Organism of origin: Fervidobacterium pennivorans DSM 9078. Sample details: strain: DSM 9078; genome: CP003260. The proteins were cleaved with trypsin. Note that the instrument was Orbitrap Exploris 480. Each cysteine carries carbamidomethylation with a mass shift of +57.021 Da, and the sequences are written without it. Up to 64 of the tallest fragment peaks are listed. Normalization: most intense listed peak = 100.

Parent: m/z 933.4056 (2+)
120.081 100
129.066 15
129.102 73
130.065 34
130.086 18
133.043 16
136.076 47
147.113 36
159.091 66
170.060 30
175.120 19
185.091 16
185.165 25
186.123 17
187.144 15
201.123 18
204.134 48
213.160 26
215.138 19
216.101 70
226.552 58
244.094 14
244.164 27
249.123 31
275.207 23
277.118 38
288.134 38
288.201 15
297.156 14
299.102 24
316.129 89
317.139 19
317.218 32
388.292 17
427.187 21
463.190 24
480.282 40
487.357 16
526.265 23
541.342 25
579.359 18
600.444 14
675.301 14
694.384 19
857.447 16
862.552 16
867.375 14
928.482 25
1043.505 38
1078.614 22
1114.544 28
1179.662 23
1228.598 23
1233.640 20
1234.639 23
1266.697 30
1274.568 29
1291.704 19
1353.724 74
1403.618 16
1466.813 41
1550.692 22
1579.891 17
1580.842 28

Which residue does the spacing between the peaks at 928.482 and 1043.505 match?
Subtraction gives 115.023, which matches the residue mass of aspartate (D) (115.027).

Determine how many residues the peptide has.
15 residues.

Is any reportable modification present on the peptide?
No, there is none to report.

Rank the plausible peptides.
WEFECADAYDVYLGK
Posterior probability: 0.99

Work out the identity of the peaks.
y1 (147.113), y2 (204.134), y3 (317.218), y4 (480.282), y5 (579.359), y6 (694.384), y7 (857.447), y8 (928.482), y9 (1043.505), y10 (1114.544), y11 (1274.568), y12 (1403.618), y13 (1550.692), b2 (316.129), y1-H2O (129.102), y1-NH3 (130.086), y2-H2O (186.123), a2 (288.134), imm(F) (120.081), imm(C(cam)) (133.043), imm(Y) (136.076), imm(W) (159.091)

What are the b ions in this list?
b2.